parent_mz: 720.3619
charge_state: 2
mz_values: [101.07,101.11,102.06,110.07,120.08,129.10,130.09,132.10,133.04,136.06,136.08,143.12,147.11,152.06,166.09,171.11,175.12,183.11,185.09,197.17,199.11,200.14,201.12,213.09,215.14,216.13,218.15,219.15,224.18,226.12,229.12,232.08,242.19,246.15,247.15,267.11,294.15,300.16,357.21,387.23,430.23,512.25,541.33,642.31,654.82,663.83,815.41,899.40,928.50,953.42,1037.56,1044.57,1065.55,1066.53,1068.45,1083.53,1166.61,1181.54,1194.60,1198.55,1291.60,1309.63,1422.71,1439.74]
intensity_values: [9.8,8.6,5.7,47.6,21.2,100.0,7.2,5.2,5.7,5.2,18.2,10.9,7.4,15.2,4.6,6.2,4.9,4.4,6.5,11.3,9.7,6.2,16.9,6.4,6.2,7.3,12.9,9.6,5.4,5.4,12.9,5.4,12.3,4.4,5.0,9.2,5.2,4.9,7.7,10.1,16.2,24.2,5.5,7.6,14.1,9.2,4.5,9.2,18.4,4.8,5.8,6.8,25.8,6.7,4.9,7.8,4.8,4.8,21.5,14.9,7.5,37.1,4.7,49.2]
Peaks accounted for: 1439.74 is parent | 110.07 is H immonium | 1065.55 is b9 | 512.25 is y4 | 1194.60 is b10 | 928.50 is b8 | 1198.55 is y10 | 654.82 is b11^2 | 229.12 is y2-NH3 | 242.19 is b2 | 899.40 is y7 | 101.11 is a1 | 1083.53 is y9 | 357.21 is b3 | 1291.60 is b11-NH3 | 1037.56 is a9 | 133.04 is C(cam) immonium | 102.06 is E immonium | 541.33 is b5 | 224.18 is b2-H2O | 132.10 is y1 | 300.16 is LDA internal | 1181.54 is y10-NH3 | 1166.61 is a10 | 815.41 is b7 | 246.15 is y2
Matches:
#1 KLDALC[+57.0215]NIHENI [90%]
Chemical formula: C61H102N18O20S
Calculated monoisotopic mass: 1438.7238 Da
Bonds covered: 8 of 11
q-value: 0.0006
Species: Mus musculus
Precursor neutral mass: 1438.709 Da
Specificity: one end was not made by the enzyme
Stretches of unproven order: K1-L2, A4-L5, C6-N7

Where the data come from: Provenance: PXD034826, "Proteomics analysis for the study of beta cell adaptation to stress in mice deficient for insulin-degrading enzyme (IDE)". Taxon: Mus musculus. Recorded for this sample: strain: NOD; material: pancreatic islets. The peptides result from digestion with trypsin. What were the spectra measured on? timsTOF. Fragment peaks have been charge-reduced to 1+ wherever their charge could be determined.